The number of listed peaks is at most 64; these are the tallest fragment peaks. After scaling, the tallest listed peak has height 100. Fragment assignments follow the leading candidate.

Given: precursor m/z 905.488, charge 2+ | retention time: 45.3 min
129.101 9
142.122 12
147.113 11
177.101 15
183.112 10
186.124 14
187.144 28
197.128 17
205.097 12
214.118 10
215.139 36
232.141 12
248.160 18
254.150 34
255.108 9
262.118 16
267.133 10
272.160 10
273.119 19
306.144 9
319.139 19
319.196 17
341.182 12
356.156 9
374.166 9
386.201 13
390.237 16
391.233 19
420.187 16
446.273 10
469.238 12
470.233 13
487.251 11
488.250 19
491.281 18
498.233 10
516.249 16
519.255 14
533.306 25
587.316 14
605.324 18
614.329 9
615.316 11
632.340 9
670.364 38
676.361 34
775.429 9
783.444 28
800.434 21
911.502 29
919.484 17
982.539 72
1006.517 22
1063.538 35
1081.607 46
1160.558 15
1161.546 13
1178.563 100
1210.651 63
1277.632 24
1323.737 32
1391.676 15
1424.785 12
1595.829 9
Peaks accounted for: a2 at 187.144 | b2-H2O at 197.128 | b2 at 215.139 | y2 at 232.141 | b3-H2O at 254.150 | internal-TGN-H2O at 255.108 | b3 at 272.160 | internal-TGN at 273.119 | internal-TGNT at 374.166 | b4 at 386.201 | y4 at 446.273 | b5-H2O at 469.238 | b5 at 487.251 | y5 at 533.306 | y6 at 670.364 | y7 at 783.444 | y8 at 911.502 | y9 at 982.539 | y10 at 1081.607 | y11 at 1210.651 | y12 at 1323.737 | y13 at 1424.785 | y15 at 1595.829
Suggested sequence: LTGNTLEVAQLHSTLGR
How sure: probable
Lower-ranked matches: none
Modified residues: none
Monoisotopic mass: 1808.9745 Da
Explained intensity: 45%
Bond coverage: 13 of 16
Protein match: Hydrogenase-2 large chain (hybC, P0ACE1)
Position in protein: 408-424
Species: Escherichia coli
Observed mass: 1808.961 Da

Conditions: Species of origin: Escherichia coli. Proteins were subjected to digestion with trypsin. Mass spectrometer Q Exactive, fragmentation HCD.